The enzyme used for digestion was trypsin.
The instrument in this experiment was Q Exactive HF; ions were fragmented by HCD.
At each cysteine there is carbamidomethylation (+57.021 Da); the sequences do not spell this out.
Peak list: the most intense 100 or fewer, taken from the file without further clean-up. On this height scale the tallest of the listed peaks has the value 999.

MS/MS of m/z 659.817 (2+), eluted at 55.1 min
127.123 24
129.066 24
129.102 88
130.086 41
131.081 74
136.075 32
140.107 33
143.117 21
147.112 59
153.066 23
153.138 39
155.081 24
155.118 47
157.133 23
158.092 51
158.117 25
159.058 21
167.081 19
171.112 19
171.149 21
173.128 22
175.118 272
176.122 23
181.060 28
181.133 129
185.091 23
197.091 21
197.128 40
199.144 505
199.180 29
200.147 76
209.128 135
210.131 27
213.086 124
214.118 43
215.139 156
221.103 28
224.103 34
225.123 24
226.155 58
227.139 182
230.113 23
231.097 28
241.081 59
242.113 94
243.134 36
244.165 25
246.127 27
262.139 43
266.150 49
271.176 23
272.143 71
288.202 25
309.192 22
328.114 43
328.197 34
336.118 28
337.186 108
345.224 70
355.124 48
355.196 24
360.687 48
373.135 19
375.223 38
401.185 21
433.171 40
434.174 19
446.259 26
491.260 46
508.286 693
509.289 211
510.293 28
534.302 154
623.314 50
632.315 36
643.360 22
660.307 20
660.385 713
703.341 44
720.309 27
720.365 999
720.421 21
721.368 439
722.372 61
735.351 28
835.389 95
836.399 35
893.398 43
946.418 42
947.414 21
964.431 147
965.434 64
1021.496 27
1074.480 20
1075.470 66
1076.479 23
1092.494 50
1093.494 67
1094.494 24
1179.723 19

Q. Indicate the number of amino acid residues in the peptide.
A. The peptide is 11 residues long.

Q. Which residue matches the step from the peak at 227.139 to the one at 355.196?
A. Taking the difference yields 128.057, in agreement with glutamine (Q), residue mass 128.059.

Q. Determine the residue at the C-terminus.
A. Residue: arginine (R).

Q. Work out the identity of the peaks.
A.
136.075 Imm-Y
140.107 b_1
143.117 GI-CO internal
158.092 y_1-NH3
171.112 GI internal
175.118 y_1
176.122 y_1 M+1
185.091 DP-CO internal
199.144 a_2
200.147 a_2 M+1
209.128 b_2-H2O
210.131 b_2-H2O M+1
213.086 DP internal
227.139 b_2
271.176 y_2-NH3
288.202 y_2
328.114 DPD internal
328.197 y_3-NH3
336.118 DYG internal
337.186 b_3-H2O
345.224 y_3
355.124 QED-H2O internal
355.196 b_3
360.687 y_6^2+
373.135 QED internal
433.171 PDYG internal
434.174 PDYG internal M+1
491.260 y_4-NH3
508.286 y_4
509.289 y_4 M+1
510.293 y_4 M+2
623.314 y_5
703.341 y_6-NH3
720.365 y_6
721.368 y_6 M+1
722.372 y_6 M+2
835.389 y_7
836.399 y_7 M+1
946.418 y_8-H2O
947.414 y_8-H2O M+1
964.431 y_8
965.434 y_8 M+1
1074.480 y_9-H2O
1075.470 y_9-NH3
1076.479 y_9-NH3 M+1
1092.494 y_9
1093.494 y_9 M+1
1094.494 y_9 M+2

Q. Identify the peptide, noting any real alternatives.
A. (+26)-LSQEDPDYGIR (prob. 0.90)

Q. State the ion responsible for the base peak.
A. For m/z 720.365, the assignment is y_6: the last 6 residues (PDYGIR), charge 1+.

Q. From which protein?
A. Catalase (CAT, P04040), residues 253 to 263.

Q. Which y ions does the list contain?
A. y1, y2, y3, y4, y5, y6, y7, y8 and y9.